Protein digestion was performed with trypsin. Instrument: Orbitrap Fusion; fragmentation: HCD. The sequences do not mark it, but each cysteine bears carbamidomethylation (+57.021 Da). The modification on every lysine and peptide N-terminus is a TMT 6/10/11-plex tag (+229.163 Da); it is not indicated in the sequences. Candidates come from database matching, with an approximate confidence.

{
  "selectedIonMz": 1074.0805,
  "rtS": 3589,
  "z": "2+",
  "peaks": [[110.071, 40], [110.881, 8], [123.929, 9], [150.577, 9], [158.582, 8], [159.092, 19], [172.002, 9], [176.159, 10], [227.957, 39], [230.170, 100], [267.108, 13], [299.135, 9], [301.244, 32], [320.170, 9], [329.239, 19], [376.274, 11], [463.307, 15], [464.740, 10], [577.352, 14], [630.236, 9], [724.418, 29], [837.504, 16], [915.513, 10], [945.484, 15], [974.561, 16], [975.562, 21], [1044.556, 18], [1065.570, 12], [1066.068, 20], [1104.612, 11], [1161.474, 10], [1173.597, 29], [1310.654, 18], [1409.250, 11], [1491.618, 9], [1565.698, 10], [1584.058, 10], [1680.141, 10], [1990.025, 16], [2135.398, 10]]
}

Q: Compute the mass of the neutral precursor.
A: 2146.146 Da, obtained as 2 × (m/z − 1.00728).

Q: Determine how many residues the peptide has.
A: It contains 15 residues.

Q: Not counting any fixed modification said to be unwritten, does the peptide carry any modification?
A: No.

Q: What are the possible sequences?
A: {"VTNENTGVEHIFNSK": 0.99}

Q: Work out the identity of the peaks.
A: 230.170 (whole tag) | 110.071 (H immonium) | 301.244 (a1) | 1173.597 (b9) | 724.418 (y4) | 1066.068 (parent-NH3(2+) M+1) | 329.239 (b1) | 1044.556 (b8) | 1310.654 (b10) | 837.504 (y5) | 974.561 (y6) | 945.484 (b7) | 463.307 (y2) | 577.352 (y3) | 267.108 (int(EH)) | 1065.570 (parent-NH3(2+)) | 376.274 (y1)

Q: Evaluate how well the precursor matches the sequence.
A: The theoretical value, m/z 1074.0785, yields a relative error of +1.9 ppm.

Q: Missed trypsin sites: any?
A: No.

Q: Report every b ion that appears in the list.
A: b1, b7, b8, b9 and b10.

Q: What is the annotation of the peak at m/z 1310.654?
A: What appears at m/z 1310.654 is b10, namely the first 10 residues (VTNENTGVEH), charge 1+.